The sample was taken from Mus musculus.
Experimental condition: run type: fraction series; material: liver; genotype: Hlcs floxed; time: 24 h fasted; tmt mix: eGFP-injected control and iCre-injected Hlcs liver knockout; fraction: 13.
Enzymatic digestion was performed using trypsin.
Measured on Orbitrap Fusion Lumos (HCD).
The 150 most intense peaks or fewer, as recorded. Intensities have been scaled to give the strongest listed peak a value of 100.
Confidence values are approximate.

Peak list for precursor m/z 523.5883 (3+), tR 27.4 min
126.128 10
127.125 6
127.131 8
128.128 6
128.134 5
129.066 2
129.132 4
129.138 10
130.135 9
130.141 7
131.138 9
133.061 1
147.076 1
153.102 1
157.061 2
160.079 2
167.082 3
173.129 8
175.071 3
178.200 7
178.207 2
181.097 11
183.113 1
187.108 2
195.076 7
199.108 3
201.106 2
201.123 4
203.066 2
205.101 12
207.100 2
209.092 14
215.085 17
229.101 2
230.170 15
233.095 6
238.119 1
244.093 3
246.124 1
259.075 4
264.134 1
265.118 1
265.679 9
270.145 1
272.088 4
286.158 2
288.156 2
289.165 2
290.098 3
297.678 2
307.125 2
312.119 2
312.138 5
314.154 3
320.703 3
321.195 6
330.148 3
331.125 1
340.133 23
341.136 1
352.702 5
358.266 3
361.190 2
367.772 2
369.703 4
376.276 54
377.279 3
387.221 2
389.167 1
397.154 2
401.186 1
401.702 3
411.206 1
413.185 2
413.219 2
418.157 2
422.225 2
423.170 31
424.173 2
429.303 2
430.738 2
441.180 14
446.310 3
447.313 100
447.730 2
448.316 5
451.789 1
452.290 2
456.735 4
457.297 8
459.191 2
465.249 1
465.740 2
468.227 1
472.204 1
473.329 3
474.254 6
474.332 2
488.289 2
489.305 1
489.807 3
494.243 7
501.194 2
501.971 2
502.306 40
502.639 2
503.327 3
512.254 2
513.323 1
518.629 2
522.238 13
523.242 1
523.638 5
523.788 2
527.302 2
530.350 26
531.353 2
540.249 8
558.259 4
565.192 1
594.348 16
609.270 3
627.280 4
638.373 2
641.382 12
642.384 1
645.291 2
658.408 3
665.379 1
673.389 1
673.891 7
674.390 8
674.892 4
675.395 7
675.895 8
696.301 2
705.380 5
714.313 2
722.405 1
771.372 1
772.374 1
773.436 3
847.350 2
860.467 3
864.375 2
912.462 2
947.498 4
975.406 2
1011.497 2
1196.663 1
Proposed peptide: EPMTVSSDQM[Oxidation]AK[TMT6plex] (confidence 99%)
Mods: oxidation on M10 and a TMT 6/10/11-plex tag on K12
Molecular formula: C61[13C]4H110N15[15N]O24S2
Calculated mass: 1567.7425 Da
Intensity explained: 52%
Cleavages seen: 7 of 11
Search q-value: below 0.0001
Protein match: Carbonic anhydrase 3 (Ca3, P16015)
Protein positions: 213-224
Protein's organism: Mus musculus
Annotated peaks:
126.128: reporter
127.125: reporter
127.131: reporter
128.128: reporter
128.134: reporter
129.132: reporter
129.138: reporter
130.135: reporter
130.141: reporter
131.138: reporter
199.108: a2
209.092: b2-18
230.170: whole tag
265.679: y3-64^2
270.145: internal TVS-18
272.088: internal SSD-18
288.156: internal TVS
289.165: y3-17^2
290.098: internal SSD
297.678: y3^2
330.148: a3
331.125: internal SDQ
340.133: b3-18
341.136: b3-18 13C
358.266: y1-18
376.276: y1
377.279: y1 13C
389.167: internal VSSD
418.157: internal SSDQ
429.303: y2-18
441.180: b4-18
447.313: y2
448.316: y2 13C
459.191: b4
530.350: y3-64
531.353: y3-64 13C
540.249: b5-18
558.259: b5
594.348: y3
627.280: b6-18
645.291: b6
658.408: y4-64
705.380: y4-17
714.313: b7-18
722.405: y4
773.436: y5-64
847.350: b8
860.467: y6-64
947.498: y7-64
975.406: b9
1011.497: y7